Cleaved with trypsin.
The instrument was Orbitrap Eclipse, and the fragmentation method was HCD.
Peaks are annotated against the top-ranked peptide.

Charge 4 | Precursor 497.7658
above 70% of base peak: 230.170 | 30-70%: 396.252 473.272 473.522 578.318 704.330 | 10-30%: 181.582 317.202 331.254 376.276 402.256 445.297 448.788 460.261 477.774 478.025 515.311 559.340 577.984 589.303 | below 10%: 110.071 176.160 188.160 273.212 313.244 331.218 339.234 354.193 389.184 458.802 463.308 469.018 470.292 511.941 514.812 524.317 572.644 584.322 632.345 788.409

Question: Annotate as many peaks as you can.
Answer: intact tag 230.170 | b1 331.218 | y1 376.276 | y2-H3PO4 445.297 | y4-H3PO4^2 458.802 | b2 460.261 | p-H3PO4^4 473.272 | p-H3PO4^4 iso1 473.522 | y3-H3PO4 559.340 | b3 589.303 | b4 704.330

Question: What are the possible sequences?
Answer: [TMT6plex]-TEEDNRK[TMT6plex]NS[Phospho]K[TMT6plex]
Confidence: 0.99

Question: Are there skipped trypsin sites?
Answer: 2: after R6 and K7.